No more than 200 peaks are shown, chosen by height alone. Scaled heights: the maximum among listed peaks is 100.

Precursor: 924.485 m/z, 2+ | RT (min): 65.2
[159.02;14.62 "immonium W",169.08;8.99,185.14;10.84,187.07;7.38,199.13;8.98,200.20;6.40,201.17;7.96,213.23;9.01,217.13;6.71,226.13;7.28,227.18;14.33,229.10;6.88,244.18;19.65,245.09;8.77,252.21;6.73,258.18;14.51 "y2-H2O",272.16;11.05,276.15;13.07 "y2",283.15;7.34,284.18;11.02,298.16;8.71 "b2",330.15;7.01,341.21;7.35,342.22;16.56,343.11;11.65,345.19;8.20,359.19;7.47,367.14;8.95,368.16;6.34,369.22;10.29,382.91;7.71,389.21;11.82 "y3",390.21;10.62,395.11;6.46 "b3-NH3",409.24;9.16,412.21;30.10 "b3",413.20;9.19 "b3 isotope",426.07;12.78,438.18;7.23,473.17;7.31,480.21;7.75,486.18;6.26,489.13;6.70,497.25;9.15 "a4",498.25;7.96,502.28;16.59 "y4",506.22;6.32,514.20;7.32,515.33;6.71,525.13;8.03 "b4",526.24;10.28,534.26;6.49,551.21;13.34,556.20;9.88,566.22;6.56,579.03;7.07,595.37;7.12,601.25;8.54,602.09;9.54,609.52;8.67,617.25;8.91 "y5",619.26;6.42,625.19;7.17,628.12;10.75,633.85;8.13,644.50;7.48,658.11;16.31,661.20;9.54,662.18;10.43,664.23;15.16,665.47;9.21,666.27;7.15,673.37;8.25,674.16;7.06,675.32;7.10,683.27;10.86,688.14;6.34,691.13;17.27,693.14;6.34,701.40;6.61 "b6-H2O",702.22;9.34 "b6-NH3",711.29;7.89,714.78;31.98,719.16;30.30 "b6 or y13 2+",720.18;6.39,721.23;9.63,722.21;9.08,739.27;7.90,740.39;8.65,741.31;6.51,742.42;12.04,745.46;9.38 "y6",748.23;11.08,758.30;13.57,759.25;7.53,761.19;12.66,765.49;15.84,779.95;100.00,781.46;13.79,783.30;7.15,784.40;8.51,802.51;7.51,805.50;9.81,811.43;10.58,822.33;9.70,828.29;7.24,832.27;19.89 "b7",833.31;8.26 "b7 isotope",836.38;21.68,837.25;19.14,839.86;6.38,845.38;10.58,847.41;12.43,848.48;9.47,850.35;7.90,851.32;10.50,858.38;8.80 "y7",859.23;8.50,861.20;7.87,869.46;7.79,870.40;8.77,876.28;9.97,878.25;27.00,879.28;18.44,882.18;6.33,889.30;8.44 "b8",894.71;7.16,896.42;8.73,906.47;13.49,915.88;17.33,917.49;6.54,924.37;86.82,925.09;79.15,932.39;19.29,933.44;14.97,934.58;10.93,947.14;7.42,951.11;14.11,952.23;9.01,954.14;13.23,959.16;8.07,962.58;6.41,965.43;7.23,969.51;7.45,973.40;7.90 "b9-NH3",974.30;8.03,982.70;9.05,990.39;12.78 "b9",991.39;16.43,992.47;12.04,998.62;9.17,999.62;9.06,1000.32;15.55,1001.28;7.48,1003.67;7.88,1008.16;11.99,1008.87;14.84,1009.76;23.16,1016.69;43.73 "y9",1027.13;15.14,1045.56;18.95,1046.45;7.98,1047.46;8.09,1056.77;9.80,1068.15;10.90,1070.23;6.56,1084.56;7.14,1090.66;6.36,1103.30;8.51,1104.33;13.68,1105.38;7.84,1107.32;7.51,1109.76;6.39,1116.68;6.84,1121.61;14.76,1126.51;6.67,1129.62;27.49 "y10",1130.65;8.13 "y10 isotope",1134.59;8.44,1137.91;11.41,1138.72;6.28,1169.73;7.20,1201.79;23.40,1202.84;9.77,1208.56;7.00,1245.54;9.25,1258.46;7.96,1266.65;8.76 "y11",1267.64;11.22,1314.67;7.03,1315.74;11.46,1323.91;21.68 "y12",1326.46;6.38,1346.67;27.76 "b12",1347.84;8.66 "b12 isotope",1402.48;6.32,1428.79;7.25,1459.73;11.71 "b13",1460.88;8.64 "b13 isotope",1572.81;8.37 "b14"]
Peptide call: [-17.0265]-QWNLGHLGTIQDLLEK 99%
Modifications: cyclisation to pyroglutamate on the N-terminus; Chemical formula: C84H130N22O25; Calculated monoisotopic mass: 1846.9577 Da; Matched intensity: 19%; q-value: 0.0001; Residues whose order the peaks leave open: Q1-W2, E15-K16

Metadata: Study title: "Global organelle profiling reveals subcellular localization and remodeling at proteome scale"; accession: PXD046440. Species in the dataset: Homo sapiens and Human coronavirus OC43. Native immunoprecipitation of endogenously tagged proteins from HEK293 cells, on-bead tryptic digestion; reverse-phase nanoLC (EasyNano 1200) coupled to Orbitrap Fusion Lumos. Sample details: strain: HEK293; material: cells. The digesting enzyme was trypsin. Measured on Orbitrap Fusion Lumos (HCD). The fragment scans are low resolution (about ±0.5 m/z).